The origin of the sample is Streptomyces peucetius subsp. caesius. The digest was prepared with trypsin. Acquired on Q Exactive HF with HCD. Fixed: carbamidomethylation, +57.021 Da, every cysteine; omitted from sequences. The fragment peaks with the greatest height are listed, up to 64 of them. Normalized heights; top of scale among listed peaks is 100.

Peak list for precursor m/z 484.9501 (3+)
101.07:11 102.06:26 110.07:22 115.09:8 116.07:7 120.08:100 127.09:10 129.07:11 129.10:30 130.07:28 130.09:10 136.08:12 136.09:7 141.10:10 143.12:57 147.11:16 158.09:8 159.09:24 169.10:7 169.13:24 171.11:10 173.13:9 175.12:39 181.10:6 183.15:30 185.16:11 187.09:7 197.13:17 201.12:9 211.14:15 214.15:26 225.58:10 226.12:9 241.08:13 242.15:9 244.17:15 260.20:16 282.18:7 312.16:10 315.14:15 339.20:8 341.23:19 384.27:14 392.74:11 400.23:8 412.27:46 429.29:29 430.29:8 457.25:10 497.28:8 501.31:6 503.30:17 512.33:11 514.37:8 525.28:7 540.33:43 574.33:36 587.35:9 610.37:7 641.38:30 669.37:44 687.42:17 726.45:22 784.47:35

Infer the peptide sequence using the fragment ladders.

The uncharged mass of the precursor at m/z 484.9501 (3+) is 1451.828 Da.

y series | from C-terminus | start H2O + H+ (19.018):
y1 147.11: +128.09 = K
y2 260.20: +113.09 = L/I
y4 503.30: +243.10 = possibly D + Q, or E + N, or G + W
y5 574.33: +71.03 = A
y6 687.42: +113.09 = L/I
y7 784.47: +97.05 = P
Taking the last y ion from MH+ leaves 668.37 = unidentified residues

b series, read from the N-terminus, beginning at a proton (1.007):
b ion 341.23: +340.22 = unidentified residues
b ion 412.27: +71.04 = A
b ion 540.33: +128.06 = Q
b ion 669.37: +129.04 = E

These singly charged ions give only part of the sequence: <340.22>AQEPLA<243.10>LK. Read L as L or I.

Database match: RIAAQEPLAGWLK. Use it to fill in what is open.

Gap 340.22 -> RIA (340.222)
Gap 243.10 -> GW (243.101)
Peptide mass: 1451.825 Da (calculated).

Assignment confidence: 99%
Marked peaks: 412.27 [b4+]; 669.37 [b6+]; 540.33 [b5+]; 574.33 [y5+]; 784.47 [y7+]; 641.38 [a6+]; 129.10 [y1-H2O+]; 102.06 [imm E]; 159.09 [imm W]; 341.23 [b3+]; 687.42 [y6+]; 503.30 [y4+]; 147.11 [y1+]; 260.20 [y2+]; 315.14 [int. AGW]; 384.27 [a4+]; 101.07 [imm Q]; 392.74 [y7++]; 512.33 [a5+]; 130.09 [y1-NH3+]; 127.09 [b2-NH3++]; 242.15 [int. LAG]; 339.20 [int. PLAG]; 282.18 [int. PLA]; 525.28 [int. PLAGW]